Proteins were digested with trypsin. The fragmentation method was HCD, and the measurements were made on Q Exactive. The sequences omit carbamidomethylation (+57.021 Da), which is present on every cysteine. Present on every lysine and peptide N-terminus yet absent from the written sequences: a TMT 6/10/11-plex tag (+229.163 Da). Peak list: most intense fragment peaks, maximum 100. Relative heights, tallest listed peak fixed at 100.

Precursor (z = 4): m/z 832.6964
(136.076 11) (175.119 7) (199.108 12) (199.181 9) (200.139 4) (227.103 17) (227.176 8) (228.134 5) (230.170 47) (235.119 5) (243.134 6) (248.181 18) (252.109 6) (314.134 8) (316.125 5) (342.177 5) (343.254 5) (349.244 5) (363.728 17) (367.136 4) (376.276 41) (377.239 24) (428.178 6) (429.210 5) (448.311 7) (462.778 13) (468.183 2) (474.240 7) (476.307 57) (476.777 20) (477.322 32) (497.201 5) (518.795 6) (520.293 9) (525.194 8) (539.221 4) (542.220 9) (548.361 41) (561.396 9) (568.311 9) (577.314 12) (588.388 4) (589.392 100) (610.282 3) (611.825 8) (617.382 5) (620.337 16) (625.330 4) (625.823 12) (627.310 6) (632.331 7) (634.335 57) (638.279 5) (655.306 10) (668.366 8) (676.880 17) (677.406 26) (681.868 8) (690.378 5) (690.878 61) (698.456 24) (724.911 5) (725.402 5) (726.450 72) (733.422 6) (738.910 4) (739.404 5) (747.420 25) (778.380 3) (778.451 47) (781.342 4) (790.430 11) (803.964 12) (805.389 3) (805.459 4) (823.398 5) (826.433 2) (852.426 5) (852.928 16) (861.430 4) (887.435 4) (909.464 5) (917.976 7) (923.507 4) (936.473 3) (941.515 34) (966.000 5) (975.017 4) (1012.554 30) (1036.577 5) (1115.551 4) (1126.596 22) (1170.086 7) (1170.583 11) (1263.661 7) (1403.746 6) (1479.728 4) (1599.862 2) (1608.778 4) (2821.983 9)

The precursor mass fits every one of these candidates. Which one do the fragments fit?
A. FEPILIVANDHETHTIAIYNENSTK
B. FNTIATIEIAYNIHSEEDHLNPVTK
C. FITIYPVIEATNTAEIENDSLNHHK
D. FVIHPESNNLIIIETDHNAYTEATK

D, that is, FVIHPESNNLIIIETDHNAYTEATK.

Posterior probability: 99%
Labelled peaks: b3 (589.392); b4 (726.450); b10++ (690.878); b9++ (634.335); b2 (476.307); tag ion (230.170); y5 (778.451); y3 (548.361); y1 (376.276); y6 (941.515); y2 (477.322); y7 (1012.554); y4 (677.406); b11++ (747.420); b1 (377.239); a4 (698.456); y8 (1126.596); b6++ (476.777); b4++ (363.728); internal PE (227.103); b12++ (803.964); b8++ (577.314); internal PE-CO (199.108); b9-NH3++ (625.823); immonium Y (136.076); internal PESNNL (655.306); internal PESNN (542.220); b8-H2O++ (568.311); b7++ (520.293); a3 (561.396); internal LI-CO (199.181); internal PES (314.134); internal LI (227.176); b10-H2O++ (681.868); y14++ (917.976); y9++ (632.331); a2 (448.311); y9 (1263.661); internal HN (252.109); internal PESN (428.178); internal IE (243.134); internal SNN (316.125); internal HP (235.119); y13-H2O++ (852.426); y14-NH3++ (909.464); internal SNNL (429.210); y15-NH3++ (966.000); internal NL (228.134); a1 (349.244); internal NNL (342.177); b11-NH3++ (738.910); y13++ (861.430); internal NL-CO (200.139); internal DHN (367.136); y11 (1479.728); y6-H2O (923.507); y12 (1608.778); b9-H2O++ (625.330); internal TDHN (468.183)